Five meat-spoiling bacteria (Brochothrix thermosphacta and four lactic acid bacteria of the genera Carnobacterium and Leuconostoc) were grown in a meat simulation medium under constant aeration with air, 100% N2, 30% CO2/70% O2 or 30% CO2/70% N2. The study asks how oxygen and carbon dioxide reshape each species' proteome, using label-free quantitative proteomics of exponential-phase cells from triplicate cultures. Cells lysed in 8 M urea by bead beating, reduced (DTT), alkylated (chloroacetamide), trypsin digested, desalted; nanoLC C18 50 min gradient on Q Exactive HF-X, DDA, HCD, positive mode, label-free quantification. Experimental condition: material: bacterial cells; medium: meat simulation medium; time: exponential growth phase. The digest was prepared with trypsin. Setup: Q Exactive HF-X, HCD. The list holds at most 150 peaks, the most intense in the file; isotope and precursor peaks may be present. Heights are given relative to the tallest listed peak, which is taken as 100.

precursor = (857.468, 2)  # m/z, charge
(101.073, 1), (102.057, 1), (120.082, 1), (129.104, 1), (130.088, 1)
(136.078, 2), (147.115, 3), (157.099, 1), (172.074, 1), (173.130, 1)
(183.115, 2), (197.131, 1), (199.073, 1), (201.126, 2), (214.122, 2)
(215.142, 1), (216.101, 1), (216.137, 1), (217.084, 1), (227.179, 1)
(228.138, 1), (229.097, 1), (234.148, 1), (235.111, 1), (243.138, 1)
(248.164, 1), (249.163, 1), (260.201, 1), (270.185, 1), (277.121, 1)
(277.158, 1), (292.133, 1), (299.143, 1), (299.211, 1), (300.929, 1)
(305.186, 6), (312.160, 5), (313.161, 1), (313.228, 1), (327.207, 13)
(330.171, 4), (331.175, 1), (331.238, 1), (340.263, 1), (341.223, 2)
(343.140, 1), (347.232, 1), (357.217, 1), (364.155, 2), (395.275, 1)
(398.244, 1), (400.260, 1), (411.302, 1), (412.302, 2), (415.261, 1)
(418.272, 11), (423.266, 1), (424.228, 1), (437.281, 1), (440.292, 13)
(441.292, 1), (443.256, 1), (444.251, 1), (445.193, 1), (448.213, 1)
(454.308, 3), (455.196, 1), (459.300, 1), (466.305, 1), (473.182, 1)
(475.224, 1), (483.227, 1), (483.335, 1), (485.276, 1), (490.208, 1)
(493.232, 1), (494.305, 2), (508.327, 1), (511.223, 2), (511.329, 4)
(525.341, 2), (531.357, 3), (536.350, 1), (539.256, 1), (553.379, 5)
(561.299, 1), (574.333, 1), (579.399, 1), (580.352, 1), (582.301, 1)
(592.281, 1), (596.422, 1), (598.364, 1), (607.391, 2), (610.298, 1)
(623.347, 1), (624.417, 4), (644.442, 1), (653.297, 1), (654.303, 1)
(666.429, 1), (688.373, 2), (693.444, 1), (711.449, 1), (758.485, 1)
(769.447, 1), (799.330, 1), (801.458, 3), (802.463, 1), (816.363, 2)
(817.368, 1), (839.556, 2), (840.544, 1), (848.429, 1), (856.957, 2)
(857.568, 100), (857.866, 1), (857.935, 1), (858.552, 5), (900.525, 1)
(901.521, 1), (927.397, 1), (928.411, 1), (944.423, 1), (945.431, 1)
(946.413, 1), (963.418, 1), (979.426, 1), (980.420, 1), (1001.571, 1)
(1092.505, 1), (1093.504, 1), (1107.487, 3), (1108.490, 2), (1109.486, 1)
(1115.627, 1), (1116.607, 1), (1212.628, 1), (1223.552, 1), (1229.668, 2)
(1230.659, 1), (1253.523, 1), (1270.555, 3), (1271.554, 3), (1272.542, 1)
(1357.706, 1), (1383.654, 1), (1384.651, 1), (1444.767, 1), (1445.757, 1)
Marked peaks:
147.12  y1 +K
260.20  y2 +I
331.24  y3 +A
459.30  y4 +Q
574.33  y5 +D
688.37  y6 +N
801.46  y7 +L
900.53  y8 +V
1001.57  y9 +T
1115.63  y10 +N
1229.67  y11 +N
1444.77  y13 +SQ
157.10  b2 +GV
270.19  b3 +I
357.22  b4 +S
485.28  b5 +Q
130.09  y1-NH3
313.23  y3-H2O
441.29  y4-H2O
1212.63  y11-NH3
582.30  b6-NH3
129.10  a2
101.07  imm(Q)
802.46  y7 13C
901.52  y8 13C
Shortlist:
  GVISQNNTVLNDQAIK (good, 90%)
PTMs: none; Elemental formula: C72H124N22O26; Measured neutral mass: 1712.921 Da; Residues the ladder does not order: G1-V2
Probable second peptide in the scan: ISEIYYQYNDNYK, 2+, precursor 856.91. Ions: b2 201.13, b3 330.17, y3 424.23, b4 443.26, y4 539.26, y5 653.30, y6 816.36, y7 944.42, y8 1107.49, y9 1270.56